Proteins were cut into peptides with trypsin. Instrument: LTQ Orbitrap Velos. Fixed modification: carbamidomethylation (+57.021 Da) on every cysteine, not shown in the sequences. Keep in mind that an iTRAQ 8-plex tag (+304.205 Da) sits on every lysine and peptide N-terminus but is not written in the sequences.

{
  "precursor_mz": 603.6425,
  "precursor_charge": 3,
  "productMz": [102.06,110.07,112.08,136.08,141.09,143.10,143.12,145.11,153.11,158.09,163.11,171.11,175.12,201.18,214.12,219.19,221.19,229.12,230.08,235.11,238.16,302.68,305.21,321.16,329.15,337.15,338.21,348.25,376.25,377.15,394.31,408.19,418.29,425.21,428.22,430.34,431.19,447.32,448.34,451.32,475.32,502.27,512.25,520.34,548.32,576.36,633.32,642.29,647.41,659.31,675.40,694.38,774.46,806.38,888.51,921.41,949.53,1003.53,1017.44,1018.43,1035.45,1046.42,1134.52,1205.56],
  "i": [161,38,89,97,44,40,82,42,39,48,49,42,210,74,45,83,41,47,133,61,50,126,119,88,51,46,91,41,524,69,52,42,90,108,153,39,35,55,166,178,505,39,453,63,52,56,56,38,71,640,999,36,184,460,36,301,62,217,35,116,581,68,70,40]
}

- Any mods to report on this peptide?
  None to report.

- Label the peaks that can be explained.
  102.06 → Imm-E
136.08 → Imm-Y
143.12 → int. AV-CO
158.09 → y(1)-NH3
171.11 → int. AV
175.12 → y(1)
214.12 → int. VN
229.12 → int. VE
230.08 → int. ND
235.11 → int. FS
305.21 → tag ion
321.16 → y(2)-NH3
329.15 → int. VND
348.25 → a(1)
376.25 → b(1)
377.15 → int. NDF
408.19 → y(3)-NH3
425.21 → y(3)
447.32 → a(2)
475.32 → b(2)
512.25 → y(4)
576.36 → a(3)
642.29 → y(5)-NH3
647.41 → a(4)
659.31 → y(5)
675.40 → b(4)
774.46 → b(5)
806.38 → y(6)
888.51 → b(6)
921.41 → y(7)
1003.53 → b(7)
1017.44 → y(8)-H2O
1018.43 → y(8)-NH3
1035.45 → y(8)
1134.52 → y(9)
1205.56 → y(10)

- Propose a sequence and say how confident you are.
  1) AVEAVNDFFSSYR: 0.99

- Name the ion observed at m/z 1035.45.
  What appears at m/z 1035.45 is y(8), namely the last 8 residues (NDFFSSYR), charge 1+.

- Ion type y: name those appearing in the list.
  y1, y3, y4, y5, y6, y7, y8, y9 and y10.